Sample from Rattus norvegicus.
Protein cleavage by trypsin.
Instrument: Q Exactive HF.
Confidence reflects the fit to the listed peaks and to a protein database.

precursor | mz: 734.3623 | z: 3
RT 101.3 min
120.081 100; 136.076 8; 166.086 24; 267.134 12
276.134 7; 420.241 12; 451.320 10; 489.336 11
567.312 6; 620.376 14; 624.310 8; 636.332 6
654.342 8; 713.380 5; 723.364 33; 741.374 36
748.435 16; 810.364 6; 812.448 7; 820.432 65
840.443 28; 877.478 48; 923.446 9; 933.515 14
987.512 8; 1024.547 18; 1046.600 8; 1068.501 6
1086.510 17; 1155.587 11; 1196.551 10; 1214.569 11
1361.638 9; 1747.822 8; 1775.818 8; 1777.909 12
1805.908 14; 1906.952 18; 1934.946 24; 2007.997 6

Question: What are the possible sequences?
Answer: (+304.21)-DFSSVFQYLREEETF [99%]

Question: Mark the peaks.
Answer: 166.086: y1 | 267.134: y2 | 810.364: y6 | 923.446: y7 | 1086.510: y8 | 1214.569: y9 | 1361.638: y10 | 420.241: b1 | 567.312: b2 | 654.342: b3 | 741.374: b4 | 840.443: b5 | 987.512: b6 | 1805.908: b12 | 1934.946: b13 | 1068.501: y8-H2O | 1196.551: y9-H2O | 636.332: b3-H2O | 723.364: b4-H2O | 713.380: a4 | 812.448: a5 | 1777.909: a12 | 1906.952: a13 | 276.134: int(FQ) | 120.081: imm(F) | 136.076: imm(Y)

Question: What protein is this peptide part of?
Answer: 3-hydroxyisobutyrate dehydrogenase, mitochondrial (Hibadh, P29266), residues 321 to 335.